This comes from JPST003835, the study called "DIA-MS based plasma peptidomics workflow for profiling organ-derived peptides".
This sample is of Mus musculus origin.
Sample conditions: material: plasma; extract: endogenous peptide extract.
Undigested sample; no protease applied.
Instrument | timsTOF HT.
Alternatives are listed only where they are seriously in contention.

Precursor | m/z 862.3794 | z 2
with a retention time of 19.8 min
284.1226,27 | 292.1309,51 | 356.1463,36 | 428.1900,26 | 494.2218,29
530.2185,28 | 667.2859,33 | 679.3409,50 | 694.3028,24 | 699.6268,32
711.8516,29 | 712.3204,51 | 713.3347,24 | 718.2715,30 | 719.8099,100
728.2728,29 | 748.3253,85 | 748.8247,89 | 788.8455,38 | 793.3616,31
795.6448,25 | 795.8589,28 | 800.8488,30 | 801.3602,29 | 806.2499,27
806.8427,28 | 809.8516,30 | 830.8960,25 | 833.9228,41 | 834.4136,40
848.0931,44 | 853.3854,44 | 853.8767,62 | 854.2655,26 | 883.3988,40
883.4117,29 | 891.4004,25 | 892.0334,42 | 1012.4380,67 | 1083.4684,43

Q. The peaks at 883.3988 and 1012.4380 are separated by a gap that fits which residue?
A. Peak-to-peak difference 129.0392; matches glutamate (E), residue mass 129.0426.

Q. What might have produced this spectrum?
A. LDGPEEAECTKTGTWS (very high)

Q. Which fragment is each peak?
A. 292.1309 = y2, 679.3409 = y6, 883.3988 = y8, 1012.4380 = y9, 1083.4684 = y10, 719.8099 = y13++, 748.3253 = y14++, 712.3204 = b7, 809.8516 = b15++, 494.2218 = b5-H2O, 694.3028 = b7-H2O, 800.8488 = b15-H2O++, 853.3854 = precursor-H2O++, 853.8767 = precursor-NH3++, 284.1226 = internal-GPE, 356.1463 = internal-PEE, 748.8247 = y14++ isotope

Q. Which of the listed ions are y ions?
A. y2, y6, y8, y9, y10, y13 and y14.

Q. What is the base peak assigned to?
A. m/z 719.8099 corresponds to y13++, i.e. the last 13 residues (PEEAECTKTGTWS), charge 2+.